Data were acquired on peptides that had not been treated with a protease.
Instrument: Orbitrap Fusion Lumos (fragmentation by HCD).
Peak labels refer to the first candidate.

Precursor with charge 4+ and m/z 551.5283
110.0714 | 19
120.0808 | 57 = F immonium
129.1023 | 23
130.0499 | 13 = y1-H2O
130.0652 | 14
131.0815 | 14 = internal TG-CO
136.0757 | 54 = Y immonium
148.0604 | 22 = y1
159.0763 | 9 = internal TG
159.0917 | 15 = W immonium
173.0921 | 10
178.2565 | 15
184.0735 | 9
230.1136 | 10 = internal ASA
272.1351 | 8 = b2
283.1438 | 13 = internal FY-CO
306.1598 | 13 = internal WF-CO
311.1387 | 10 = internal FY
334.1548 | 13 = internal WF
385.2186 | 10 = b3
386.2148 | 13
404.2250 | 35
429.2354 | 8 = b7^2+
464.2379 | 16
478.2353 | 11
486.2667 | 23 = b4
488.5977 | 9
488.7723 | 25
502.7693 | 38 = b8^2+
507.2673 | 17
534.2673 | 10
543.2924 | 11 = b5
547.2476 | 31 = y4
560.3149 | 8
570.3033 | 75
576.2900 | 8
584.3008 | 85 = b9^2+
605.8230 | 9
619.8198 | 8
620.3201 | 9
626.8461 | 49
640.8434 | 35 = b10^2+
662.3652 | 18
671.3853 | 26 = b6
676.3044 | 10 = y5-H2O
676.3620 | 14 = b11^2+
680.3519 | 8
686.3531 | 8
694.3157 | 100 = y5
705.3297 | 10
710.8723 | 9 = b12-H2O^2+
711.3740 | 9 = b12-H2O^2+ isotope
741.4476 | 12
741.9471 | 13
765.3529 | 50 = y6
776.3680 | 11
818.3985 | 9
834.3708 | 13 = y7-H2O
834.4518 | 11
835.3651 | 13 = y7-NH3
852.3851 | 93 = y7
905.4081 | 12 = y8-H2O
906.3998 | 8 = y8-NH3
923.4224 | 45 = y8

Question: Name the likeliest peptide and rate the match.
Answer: DRITGKWFYIASAFRNEE
Chance of being right: 0.99

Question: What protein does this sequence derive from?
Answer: Alpha-1-acid glycoprotein 2 (ORM2, P19652), residues 37 to 54; number of other genes with the same peptide: 1.

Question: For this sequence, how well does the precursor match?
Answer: Expected m/z 551.5287; deviation -0.8 ppm.

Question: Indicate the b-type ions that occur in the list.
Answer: b2, b3, b4, b5, b6, b7, b8, b9, b10 and b11.

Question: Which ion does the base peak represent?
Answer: mz=694.3157; ion=y5; description=the last 5 residues (FRNEE), charge 1+